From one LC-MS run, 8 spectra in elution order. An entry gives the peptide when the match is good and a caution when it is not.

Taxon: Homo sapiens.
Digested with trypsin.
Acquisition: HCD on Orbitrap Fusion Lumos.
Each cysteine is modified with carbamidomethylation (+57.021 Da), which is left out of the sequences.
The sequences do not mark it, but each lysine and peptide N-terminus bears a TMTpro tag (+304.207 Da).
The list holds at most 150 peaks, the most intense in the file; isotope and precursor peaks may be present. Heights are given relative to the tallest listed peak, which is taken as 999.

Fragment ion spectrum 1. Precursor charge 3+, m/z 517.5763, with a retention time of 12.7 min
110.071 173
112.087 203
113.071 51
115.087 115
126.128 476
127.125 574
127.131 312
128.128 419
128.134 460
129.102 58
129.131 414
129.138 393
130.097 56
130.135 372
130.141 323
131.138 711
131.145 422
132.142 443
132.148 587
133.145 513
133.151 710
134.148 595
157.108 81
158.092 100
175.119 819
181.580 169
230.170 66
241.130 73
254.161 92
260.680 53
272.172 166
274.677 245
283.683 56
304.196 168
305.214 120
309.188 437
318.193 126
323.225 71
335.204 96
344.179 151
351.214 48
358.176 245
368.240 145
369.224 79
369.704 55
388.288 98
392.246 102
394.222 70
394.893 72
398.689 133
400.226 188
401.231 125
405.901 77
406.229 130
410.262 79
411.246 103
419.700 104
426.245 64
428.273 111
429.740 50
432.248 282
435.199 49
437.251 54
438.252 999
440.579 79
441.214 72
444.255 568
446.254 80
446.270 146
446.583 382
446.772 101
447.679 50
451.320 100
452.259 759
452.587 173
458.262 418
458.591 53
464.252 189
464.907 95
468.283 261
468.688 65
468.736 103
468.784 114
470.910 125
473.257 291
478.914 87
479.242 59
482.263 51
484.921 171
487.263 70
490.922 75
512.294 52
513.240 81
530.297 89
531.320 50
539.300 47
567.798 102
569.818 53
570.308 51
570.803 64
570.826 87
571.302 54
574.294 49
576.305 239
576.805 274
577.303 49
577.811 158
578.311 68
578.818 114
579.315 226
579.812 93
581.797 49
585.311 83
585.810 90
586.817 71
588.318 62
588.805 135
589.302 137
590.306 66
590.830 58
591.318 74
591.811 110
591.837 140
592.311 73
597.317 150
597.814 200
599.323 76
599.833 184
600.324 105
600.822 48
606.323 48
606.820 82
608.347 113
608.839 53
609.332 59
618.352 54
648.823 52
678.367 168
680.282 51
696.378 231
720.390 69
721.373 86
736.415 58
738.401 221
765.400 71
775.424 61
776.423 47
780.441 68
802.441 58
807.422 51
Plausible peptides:
#1 SRS[+79.9663]PSGS[+79.9663]PRR (80%)
#2 SRS[+79.9663]PS[+79.9663]GSPRR (15%)
The site of the modification is ambiguous.
From protein: Serine/arginine-rich splicing factor 7 (SRSF7, Q16629) | Residues: 221-230
Peaks accounted for, assuming the first:
ion	m/z
y1	175.119
y3	428.273
b1	392.246
b2(2+)	274.677
b3(2+)	358.176
y1-H2O	157.108
y1-NH3	158.092
y3-H2O	410.262
y3-NH3	411.246
y7-H3PO4	738.401
y7-H3PO4(2+)	369.704
b2-NH3	531.320
b3-H3PO4(2+)	309.188
b5-H2O(2+)	441.214
b6-H3PO4(2+)	429.740
b7-H3PO4(2+)	513.240
precursor-H3PO4(3+)	484.921
immonium R-NH3	112.087
tag ion	305.214
reporter	126.128
reporter	127.125
reporter	127.131
reporter	128.128
reporter	128.134
reporter	129.131
reporter	129.138
reporter	130.135
reporter	130.141
reporter	131.138
reporter	131.145
reporter	132.142
reporter	132.148
reporter	133.145
reporter	133.151
reporter	134.148

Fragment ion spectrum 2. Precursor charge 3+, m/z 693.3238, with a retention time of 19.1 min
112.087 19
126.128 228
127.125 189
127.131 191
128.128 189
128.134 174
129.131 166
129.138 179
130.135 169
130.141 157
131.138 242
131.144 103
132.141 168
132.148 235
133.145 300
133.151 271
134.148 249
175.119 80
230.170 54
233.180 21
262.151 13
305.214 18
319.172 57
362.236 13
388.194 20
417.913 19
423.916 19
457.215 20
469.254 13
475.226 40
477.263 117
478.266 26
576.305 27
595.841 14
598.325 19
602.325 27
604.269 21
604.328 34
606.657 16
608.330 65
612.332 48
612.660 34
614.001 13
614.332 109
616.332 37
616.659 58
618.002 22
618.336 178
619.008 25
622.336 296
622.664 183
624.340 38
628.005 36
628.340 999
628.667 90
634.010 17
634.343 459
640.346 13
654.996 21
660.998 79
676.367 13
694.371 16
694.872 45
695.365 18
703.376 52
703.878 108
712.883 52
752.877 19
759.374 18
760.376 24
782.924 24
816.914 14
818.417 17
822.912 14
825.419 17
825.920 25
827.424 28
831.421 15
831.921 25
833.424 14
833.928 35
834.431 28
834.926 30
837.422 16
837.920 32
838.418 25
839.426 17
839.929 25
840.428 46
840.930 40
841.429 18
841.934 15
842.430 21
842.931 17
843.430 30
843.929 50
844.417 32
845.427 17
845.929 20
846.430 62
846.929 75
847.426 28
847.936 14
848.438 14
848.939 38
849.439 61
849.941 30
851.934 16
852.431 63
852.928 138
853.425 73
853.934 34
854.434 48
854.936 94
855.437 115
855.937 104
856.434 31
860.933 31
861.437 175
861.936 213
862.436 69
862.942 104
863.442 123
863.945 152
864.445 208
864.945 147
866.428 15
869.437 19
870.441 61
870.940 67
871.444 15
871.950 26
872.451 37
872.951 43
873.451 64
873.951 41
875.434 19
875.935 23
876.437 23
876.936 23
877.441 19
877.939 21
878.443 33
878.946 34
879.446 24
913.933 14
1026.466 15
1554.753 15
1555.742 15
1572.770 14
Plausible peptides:
#1 GDS[+79.9663]KGSRESS[+79.9663]GSR (40%)
#2 GDSKGS[+79.9663]RESS[+79.9663]GSR (35%)
#3 GDS[+79.9663]KGSRES[+79.9663]SGSR (5%)
#4 GDSKGS[+79.9663]RES[+79.9663]SGSR (5%)
The site of the modification is ambiguous.
From protein: Bcl-2-associated transcription factor 1 (BCLAF1, Q9NYF8) | Residues: 709-721
Peaks accounted for, assuming the first:
ion	m/z
y1	175.119
y2	262.151
y3	319.172
b1	362.236
b2	477.263
y4-H3PO4	388.194
y5-H3PO4	475.226
y6-H3PO4	604.269
y7-H3PO4	760.376
immonium R-NH3	112.087
tag ion	305.214
reporter	126.128
reporter	127.125
reporter	127.131
reporter	128.128
reporter	128.134
reporter	129.131
reporter	129.138
reporter	130.135
reporter	130.141
reporter	131.138
reporter	131.144
reporter	132.141
reporter	132.148
reporter	133.145
reporter	133.151
reporter	134.148
b2 isotope	478.266

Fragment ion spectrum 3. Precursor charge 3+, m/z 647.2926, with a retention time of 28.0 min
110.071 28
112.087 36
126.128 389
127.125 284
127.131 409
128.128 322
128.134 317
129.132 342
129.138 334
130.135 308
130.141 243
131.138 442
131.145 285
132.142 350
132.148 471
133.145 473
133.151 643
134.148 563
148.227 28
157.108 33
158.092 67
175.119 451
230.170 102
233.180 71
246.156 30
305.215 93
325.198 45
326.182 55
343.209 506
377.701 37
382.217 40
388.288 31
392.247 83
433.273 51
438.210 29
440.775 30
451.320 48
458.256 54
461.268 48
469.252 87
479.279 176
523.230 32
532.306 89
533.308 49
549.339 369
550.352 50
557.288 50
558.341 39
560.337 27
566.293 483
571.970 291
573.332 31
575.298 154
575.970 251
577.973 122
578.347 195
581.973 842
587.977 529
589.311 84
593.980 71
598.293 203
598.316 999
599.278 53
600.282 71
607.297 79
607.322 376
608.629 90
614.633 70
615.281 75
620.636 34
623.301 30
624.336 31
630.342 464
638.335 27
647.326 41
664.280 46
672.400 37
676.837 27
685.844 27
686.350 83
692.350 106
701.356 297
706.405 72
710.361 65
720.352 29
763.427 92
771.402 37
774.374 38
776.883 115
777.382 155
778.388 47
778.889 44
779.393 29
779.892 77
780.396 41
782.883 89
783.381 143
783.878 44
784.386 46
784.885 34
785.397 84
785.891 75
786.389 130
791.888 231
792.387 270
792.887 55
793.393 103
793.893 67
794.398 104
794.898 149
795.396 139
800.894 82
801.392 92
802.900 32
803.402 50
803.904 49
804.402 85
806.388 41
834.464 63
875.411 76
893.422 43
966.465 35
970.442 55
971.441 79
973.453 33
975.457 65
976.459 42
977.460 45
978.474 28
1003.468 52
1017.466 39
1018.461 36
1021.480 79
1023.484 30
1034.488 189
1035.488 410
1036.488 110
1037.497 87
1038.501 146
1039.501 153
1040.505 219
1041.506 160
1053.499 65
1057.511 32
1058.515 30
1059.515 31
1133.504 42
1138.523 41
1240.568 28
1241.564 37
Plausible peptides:
#1 SSVQGASS[+79.9663]REGS[+79.9663]PAR (60%)
#2 SSVQGAS[+79.9663]SREGS[+79.9663]PAR (40%)
The site of the modification is ambiguous.
From protein: BAG family molecular chaperone regulator 3 (BAG3, O95817) | Residues: 268-282
Peaks accounted for, assuming the first:
ion	m/z
y1	175.119
y2	246.156
y3	343.209
b1	392.247
b2	479.279
b3	578.347
b4	706.405
b5	763.427
b6	834.464
y1-H2O	157.108
y1-NH3	158.092
y3-H2O	325.198
y3-NH3	326.182
y5-H3PO4	469.252
y6-H3PO4	598.293
y7-H3PO4(2+)	377.701
b2-H2O	461.268
b3-H2O	560.337
b10-H3PO4(2+)	638.335
a3	550.352
precursor-H3PO4(3+)	614.633
immonium R-NH3	112.087
tag ion	305.215
reporter	126.128
reporter	127.125
reporter	127.131
reporter	128.128
reporter	128.134
reporter	129.132
reporter	129.138
reporter	130.135
reporter	130.141
reporter	131.138
reporter	131.145
reporter	132.142
reporter	132.148
reporter	133.145
reporter	133.151
reporter	134.148

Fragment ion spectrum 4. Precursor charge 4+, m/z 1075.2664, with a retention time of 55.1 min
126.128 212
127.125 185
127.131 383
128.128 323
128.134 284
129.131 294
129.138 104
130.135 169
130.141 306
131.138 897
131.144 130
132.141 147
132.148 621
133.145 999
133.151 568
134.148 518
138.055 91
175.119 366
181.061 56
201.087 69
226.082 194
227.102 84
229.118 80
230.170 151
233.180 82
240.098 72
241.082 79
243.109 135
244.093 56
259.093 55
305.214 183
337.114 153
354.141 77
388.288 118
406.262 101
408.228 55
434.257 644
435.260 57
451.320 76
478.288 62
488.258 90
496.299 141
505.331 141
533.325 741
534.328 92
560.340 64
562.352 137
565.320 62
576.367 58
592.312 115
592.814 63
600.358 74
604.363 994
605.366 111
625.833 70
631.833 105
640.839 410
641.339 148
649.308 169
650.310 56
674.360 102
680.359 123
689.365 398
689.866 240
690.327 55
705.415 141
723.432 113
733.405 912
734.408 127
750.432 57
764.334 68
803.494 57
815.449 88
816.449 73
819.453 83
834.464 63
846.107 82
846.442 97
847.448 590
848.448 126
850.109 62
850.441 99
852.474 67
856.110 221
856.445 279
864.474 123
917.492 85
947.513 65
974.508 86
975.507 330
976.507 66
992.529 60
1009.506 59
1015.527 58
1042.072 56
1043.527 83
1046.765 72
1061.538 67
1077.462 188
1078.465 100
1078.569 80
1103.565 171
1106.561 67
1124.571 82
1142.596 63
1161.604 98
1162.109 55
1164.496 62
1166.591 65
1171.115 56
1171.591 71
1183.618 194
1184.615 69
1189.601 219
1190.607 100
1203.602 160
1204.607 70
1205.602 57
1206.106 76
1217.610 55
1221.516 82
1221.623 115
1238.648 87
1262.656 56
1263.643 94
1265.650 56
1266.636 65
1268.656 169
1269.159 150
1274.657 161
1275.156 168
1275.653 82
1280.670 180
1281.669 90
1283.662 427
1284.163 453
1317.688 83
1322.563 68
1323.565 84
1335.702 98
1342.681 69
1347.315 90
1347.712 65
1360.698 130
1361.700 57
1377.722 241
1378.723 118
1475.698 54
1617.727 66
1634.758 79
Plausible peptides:
#1 EVAENQQNQSSDPEEEKGSQPPPAAESQS[+79.9663]SLRR (45%)
#2 EVAENQQNQSSDPEEEKGSQPPPAAESQSS[+79.9663]LRR (35%)
#3 EVAENQQNQSSDPEEEKGSQPPPAAES[+79.9663]QSSLRR (5%)
The site of the modification is ambiguous.
From protein: Band 4.1-like protein 2 (EPB41L2, O43491) | Residues: 29-61
Peaks accounted for, assuming the first:
ion	m/z
y1	175.119
y13	1475.698
b1	434.257
b2	533.325
b3	604.363
b4	733.405
b5	847.448
b6	975.507
b7	1103.565
b8	1217.610
b12	1634.758
y5-H3PO4	600.358
y7-H3PO4	815.449
y7-H3PO4(2+)	408.228
y9-H3PO4	1015.527
y11-H3PO4	1183.618
y11-H3PO4(2+)	592.312
y12-H3PO4	1280.670
y12-H3PO4(2+)	640.839
y13-H3PO4	1377.722
y13-H3PO4(2+)	689.365
y21-H3PO4(2+)	1283.662
b12-NH3	1617.727
a1	406.262
a2	505.331
a3	576.367
a4	705.415
a5	819.453
a6	947.513
internal AE	201.087
internal EN-H2O	226.082
internal PE	227.102
internal EE-H2O	241.082
internal NQ	243.109
internal EN	244.093
internal EE	259.093
internal EK	562.352
internal PEEEK	917.492
internal PEEEKG	974.508
tag ion	305.214
reporter	126.128
reporter	127.125
reporter	127.131
reporter	128.128
reporter	128.134
reporter	129.131
reporter	129.138
reporter	130.135
reporter	130.141
reporter	131.138
reporter	131.144
reporter	132.141
reporter	132.148
reporter	133.145
reporter	133.151
reporter	134.148
b1 isotope	435.260
b2 isotope	534.328
y11-H3PO4(2+) isotope	592.814
b3 isotope	605.366
y12-H3PO4(2+) isotope	641.339
y13-H3PO4(2+) isotope	689.866
b4 isotope	734.408
y7-H3PO4 isotope	816.449
b5 isotope	848.448
b6 isotope	976.507
y11-H3PO4 isotope	1184.615
y12-H3PO4 isotope	1281.669
y21-H3PO4(2+) isotope	1284.163
y13-H3PO4 isotope	1378.723

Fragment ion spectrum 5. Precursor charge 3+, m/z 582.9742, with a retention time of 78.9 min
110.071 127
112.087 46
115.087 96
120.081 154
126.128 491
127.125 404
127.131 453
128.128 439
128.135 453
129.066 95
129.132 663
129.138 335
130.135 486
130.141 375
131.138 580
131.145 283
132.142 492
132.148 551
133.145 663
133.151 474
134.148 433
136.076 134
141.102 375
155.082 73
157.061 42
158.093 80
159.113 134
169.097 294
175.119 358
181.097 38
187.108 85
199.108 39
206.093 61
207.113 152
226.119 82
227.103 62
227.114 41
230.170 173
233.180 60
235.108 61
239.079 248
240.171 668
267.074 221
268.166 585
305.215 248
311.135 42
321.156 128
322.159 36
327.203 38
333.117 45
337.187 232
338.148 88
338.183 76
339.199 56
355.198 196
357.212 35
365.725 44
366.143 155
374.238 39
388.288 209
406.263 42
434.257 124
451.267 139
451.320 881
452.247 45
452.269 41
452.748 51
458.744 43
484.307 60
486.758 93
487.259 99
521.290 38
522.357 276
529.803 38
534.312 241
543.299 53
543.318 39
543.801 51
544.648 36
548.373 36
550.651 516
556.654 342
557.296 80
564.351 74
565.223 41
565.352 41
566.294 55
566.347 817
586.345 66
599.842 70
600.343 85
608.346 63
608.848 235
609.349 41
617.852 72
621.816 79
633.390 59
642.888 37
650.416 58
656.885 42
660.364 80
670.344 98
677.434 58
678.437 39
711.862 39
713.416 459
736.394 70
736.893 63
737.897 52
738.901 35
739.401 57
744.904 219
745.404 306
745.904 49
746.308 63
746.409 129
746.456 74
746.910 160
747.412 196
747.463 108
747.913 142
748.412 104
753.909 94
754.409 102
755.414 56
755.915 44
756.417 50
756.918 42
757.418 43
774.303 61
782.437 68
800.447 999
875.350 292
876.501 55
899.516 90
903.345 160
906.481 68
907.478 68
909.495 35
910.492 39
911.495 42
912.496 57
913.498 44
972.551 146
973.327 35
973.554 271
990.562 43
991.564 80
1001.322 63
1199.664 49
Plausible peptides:
#1 ESRPES[+79.9663]IIIYR (90%)
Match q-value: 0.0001 | From protein: Transmembrane protein 169 (TMEM169, Q96HH4) | Residues: 46-56
Peaks accounted for:
ion	m/z
y1	175.119
y2	338.183
y3	451.267
y4	564.351
y5	677.434
b1	434.257
b2	521.290
b3(2+)	339.199
b5(2+)	452.247
y1-NH3	158.093
y2-NH3	321.156
y6-H3PO4	746.456
y8-H3PO4	972.551
y10-H3PO4(2+)	608.346
b3-NH3	660.364
b6-H3PO4(2+)	486.758
b7-H3PO4(2+)	543.299
b8-H3PO4(2+)	599.842
a1	406.263
immonium R-NH3	112.087
immonium Y	136.076
tag ion	305.215
reporter	126.128
reporter	127.125
reporter	127.131
reporter	128.128
reporter	128.135
reporter	129.132
reporter	129.138
reporter	130.135
reporter	130.141
reporter	131.138
reporter	131.145
reporter	132.142
reporter	132.148
reporter	133.145
reporter	133.151
reporter	134.148
y2-NH3 isotope	322.159
y3 isotope	452.269
b5(2+) isotope	452.748
b6-H3PO4(2+) isotope	487.259
b7-H3PO4(2+) isotope	543.801
y4 isotope	565.352
b8-H3PO4(2+) isotope	600.343
y5 isotope	678.437

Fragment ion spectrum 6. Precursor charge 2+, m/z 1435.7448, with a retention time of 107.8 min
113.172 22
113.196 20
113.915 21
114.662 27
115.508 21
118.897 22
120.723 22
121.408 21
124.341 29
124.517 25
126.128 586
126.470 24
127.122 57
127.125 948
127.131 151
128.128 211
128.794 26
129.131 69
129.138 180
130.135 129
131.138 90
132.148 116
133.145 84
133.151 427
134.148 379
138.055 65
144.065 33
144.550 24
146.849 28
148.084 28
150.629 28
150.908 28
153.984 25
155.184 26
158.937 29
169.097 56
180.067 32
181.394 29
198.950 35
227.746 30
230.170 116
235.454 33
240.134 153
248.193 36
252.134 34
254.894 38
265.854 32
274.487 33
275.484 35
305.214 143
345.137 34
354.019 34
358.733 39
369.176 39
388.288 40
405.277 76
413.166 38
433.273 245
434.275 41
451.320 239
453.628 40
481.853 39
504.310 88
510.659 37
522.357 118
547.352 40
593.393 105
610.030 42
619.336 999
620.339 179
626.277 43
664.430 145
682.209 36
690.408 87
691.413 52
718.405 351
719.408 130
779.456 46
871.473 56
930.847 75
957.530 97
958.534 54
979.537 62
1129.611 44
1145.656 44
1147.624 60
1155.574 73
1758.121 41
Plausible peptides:
#1 QADVPAAVTAAAATT[+79.9663]PAAEDAAAK (65%)
#2 QADVPAAVTAAAAT[+79.9663]TPAAEDAAAK (20%)
#3 QADVPAAVT[+79.9663]AAAATTPAAEDAAAK (15%)
The site of the modification is ambiguous.
From protein: Neuromodulin (GAP43, P17677) | Residues: 167-190
Peaks accounted for, assuming the first:
ion	m/z
y1	451.320
y2	522.357
y3	593.393
y4	664.430
y5	779.456
y7	979.537
y9	1147.624
b1	433.273
b2	504.310
b3	619.336
b4	718.405
b7	957.530
y9-H2O	1129.611
a1	405.277
a4	690.408
internal PA	169.097
internal PAA	240.134
internal PAAE	369.176
tag ion	305.214
reporter	126.128
reporter	127.122
reporter	127.125
reporter	127.131
reporter	128.128
reporter	129.131
reporter	129.138
reporter	130.135
reporter	131.138
reporter	132.148
reporter	133.145
reporter	133.151
reporter	134.148
b1 isotope	434.275
b3 isotope	620.339
a4 isotope	691.413
b4 isotope	719.408
b7 isotope	958.534

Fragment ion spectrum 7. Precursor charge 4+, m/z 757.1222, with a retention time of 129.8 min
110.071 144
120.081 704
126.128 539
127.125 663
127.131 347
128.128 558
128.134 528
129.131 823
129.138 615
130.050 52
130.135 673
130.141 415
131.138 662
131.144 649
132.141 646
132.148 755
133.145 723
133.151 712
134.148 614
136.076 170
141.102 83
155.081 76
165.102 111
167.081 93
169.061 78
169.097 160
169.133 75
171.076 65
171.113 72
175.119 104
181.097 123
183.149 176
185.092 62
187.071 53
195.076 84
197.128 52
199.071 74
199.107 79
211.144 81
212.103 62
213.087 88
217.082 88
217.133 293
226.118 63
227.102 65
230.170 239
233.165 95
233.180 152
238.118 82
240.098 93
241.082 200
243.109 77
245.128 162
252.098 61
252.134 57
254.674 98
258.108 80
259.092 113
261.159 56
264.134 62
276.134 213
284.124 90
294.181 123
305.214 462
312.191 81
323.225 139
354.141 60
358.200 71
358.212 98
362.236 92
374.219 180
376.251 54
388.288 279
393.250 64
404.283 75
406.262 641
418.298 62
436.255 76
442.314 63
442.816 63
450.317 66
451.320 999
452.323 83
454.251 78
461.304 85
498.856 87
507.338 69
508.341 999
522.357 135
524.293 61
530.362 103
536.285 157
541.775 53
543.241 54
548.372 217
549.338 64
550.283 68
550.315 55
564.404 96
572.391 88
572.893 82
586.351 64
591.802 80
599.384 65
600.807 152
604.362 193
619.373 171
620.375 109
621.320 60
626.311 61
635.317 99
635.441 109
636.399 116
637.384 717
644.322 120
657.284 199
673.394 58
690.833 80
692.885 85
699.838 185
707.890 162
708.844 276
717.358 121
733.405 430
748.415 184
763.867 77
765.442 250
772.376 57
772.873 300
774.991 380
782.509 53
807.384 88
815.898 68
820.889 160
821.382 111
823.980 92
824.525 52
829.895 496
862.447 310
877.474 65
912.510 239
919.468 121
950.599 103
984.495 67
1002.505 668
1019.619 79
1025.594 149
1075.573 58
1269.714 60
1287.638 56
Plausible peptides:
#1 TPTEEGT[+79.9663]PTSEQNPFLFQEGK (98%)
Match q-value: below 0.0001 | From protein: Ankyrin-2 (ANK2, Q01484) | Residues: 3087-3107
Peaks accounted for:
ion	m/z
y1	451.320
y2	508.341
y2(2+)	254.674
y3	637.384
y4	765.442
y5	912.510
y6	1025.594
y8	1269.714
b1	406.262
b3	604.362
b4	733.405
b5	862.447
b6	919.468
y3-H2O	619.373
y4-NH3	748.415
y4-H2O(2+)	374.219
b3-H2O	586.351
b7-H3PO4	1002.505
b10-H3PO4	1287.638
internal PFL	358.212
internal FLFQ	536.285
internal PTSEQ	543.241
internal PTSEQN	657.284
immonium F	120.081
tag ion	305.214
reporter	126.128
reporter	127.125
reporter	127.131
reporter	128.128
reporter	128.134
reporter	129.131
reporter	129.138
reporter	130.135
reporter	130.141
reporter	131.138
reporter	131.144
reporter	132.141
reporter	132.148
reporter	133.145
reporter	133.151
reporter	134.148
y1 isotope	452.323
y3-H2O isotope	620.375

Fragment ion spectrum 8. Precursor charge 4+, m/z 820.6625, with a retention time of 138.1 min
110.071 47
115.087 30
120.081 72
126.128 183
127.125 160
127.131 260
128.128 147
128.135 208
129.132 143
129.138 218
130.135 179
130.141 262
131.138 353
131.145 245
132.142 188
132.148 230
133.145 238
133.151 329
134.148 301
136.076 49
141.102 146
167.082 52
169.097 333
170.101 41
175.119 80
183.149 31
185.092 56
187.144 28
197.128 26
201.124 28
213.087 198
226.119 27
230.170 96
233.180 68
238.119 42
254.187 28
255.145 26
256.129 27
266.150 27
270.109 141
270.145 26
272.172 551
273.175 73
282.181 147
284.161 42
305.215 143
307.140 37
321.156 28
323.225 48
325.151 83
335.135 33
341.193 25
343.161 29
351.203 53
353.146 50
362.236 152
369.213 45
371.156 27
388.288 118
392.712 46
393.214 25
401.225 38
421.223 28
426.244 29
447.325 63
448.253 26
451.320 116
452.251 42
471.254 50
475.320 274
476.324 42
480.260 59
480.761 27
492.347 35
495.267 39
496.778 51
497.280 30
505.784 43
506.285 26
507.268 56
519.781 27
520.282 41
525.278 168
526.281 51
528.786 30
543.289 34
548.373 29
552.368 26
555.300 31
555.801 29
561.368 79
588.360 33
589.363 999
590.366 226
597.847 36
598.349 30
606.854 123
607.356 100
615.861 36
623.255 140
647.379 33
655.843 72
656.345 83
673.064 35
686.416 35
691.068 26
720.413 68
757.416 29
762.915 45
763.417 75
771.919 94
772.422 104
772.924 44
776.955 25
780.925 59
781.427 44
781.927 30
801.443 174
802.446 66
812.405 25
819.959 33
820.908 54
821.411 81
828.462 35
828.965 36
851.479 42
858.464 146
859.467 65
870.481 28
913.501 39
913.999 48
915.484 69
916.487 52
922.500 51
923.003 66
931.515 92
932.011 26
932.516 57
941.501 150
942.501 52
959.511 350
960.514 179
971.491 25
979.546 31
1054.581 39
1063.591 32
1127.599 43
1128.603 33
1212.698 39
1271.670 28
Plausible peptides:
#1 GLNPDGTPALS[+79.9663]TLGGFSPASKPSS[+79.9663]PR (40%)
#2 GLNPDGTPALST[+79.9663]LGGFSPASKPSS[+79.9663]PR (25%)
#3 GLNPDGTPALSTLGGFS[+79.9663]PASKPSS[+79.9663]PR (25%)
The site of the modification is ambiguous.
From protein: Cyclin-L1 (CCNL1, Q9UK58) | Residues: 319-344
Peaks accounted for, assuming the first:
ion	m/z
y1	175.119
y2	272.172
y5	623.255
y9(2+)	655.843
b1	362.236
b2	475.320
b3	589.363
b4	686.416
b5	801.443
b6	858.464
b7	959.511
b9	1127.599
y2-NH3	255.145
y3-H3PO4	341.193
y5-H3PO4	525.278
y9-H3PO4	1212.698
y9-H3PO4(2+)	606.854
y13-H3PO4(2+)	780.925
y16-H3PO4(2+)	971.491
b7-H2O	941.501
a2	447.325
a3	561.368
a7	931.515
internal PA-CO	141.102
internal SP-H2O	167.082
internal PA	169.097
internal SP	185.092
internal PD	213.087
internal GTP-H2O	238.119
internal GTP	256.129
internal PDG	270.109
internal TPA	270.145
internal PAL	282.181
internal SPAS	343.161
internal PDGT	371.156
immonium F	120.081
tag ion	305.215
reporter	126.128
reporter	127.125
reporter	127.131
reporter	128.128
reporter	128.135
reporter	129.132
reporter	129.138
reporter	130.135
reporter	130.141
reporter	131.138
reporter	131.145
reporter	132.142
reporter	132.148
reporter	133.145
reporter	133.151
reporter	134.148
internal PA isotope	170.101
y2 isotope	273.175
b2 isotope	476.324
y5-H3PO4 isotope	526.281
b3 isotope	590.366
y9-H3PO4(2+) isotope	607.356
y9(2+) isotope	656.345
y13-H3PO4(2+) isotope	781.427
y13-H3PO4(2+) 2nd isotope	781.927
b5 isotope	802.446
b6 isotope	859.467
a7 isotope	932.516
b7-H2O isotope	942.501
b7 isotope	960.514
b9 isotope	1128.603